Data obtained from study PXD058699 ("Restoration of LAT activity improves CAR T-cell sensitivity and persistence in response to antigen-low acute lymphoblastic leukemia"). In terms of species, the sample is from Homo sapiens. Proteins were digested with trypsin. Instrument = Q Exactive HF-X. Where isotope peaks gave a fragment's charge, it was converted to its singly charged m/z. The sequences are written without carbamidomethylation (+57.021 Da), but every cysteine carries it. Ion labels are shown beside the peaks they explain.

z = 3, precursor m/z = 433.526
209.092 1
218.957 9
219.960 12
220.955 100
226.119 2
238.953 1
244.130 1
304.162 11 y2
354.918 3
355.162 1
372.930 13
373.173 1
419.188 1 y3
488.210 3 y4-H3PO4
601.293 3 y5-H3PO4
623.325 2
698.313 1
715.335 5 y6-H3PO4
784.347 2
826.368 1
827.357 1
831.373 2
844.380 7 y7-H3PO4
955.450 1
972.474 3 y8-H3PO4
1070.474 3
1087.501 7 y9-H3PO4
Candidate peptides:
1. LDKENLS(ph)DER [high, 99%]
Mods: phosphorylation on S7
Molecular formula: C49H84N15O24P
Explained intensity: 20%
Backbone bonds with an ion: 2 of 9
Source protein: Regulator of nonsense transcripts 3B (UPF3B, Q9BZI7)
Residues: 304-313
Taxon: Homo sapiens